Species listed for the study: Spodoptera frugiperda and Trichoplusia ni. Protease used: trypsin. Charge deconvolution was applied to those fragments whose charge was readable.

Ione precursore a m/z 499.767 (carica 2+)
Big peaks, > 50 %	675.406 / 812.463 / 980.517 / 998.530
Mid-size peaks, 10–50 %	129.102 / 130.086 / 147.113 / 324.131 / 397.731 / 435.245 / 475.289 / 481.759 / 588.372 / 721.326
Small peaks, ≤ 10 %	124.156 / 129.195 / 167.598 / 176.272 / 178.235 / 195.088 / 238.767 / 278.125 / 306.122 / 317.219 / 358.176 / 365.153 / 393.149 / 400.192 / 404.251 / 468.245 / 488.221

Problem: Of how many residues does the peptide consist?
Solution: The peptide is 10 residues long.

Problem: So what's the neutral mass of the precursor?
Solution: 997.519 Da; that is (m/z − 1.00728) times 2.

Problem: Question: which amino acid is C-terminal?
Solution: K (lysine).

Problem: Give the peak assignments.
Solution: 147.113 is y1 +K, 317.219 is y3 +GI, 404.251 is y4 +S, 475.289 is y5 +A, 588.372 is y6 +L, 675.406 is y7 +S, 812.463 is y8 +H, 435.245 is y9^2 +G, 324.131 is b3 +EGH, 129.102 is y1-18, 130.086 is y1-17, 397.731 is y8-18^2, 306.122 is b3-18, 393.149 is b4-18, 721.326 is b8-18, 998.530 is parent, 195.088 is internal-GH

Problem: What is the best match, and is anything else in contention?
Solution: EGHSLASGIK (0.99)

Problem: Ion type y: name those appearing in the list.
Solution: y1, y3, y4, y5, y6, y7, y8 and y9.

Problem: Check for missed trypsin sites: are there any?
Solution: There are none.